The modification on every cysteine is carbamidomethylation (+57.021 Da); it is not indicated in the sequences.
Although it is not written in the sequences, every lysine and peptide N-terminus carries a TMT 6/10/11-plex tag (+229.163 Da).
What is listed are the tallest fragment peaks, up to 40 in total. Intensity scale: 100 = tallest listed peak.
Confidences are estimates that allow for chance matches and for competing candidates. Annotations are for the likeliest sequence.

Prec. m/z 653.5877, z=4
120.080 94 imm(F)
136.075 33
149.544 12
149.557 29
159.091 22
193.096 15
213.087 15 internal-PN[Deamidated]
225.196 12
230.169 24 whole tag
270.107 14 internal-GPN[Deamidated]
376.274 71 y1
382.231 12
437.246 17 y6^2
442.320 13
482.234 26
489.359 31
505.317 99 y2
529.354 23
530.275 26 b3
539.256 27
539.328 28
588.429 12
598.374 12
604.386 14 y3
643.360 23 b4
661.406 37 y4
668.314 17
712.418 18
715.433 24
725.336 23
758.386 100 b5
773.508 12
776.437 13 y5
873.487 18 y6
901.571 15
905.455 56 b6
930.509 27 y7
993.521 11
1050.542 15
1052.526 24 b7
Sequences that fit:
#1 DQGIDFFSSNVELGPN[Deamidated]GVEK (prob. 0.99)
PTMs: deamidation on N16
Formula: C110[13C]8H181N25[15N]2O39
Monoisotopic mass: 2610.3219 Da
Error: -0.1 ppm
Bonds covered: 12 of 19
Protein match: Malate dehydrogenase (CTHT_0032190, G0S4Z3)
Taxon: Chaetomium thermophilum
Observed mass: 2610.322 Da
Order not shown by the fragments: D1-G3, S8-L13

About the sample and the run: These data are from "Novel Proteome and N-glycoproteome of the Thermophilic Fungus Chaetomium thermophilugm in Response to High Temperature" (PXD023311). The sample under study is from Thermochaetoides thermophila. The sample: strain: CGMCC 3.17990; material: mycelium; medium: CCM medium; time: 3 days growth; temperature: 30, 50 and 55 °C mixed in one TMT set; fraction: 8. The protease used was trypsin. MS instrument: Q Exactive Plus | fragmentation: HCD.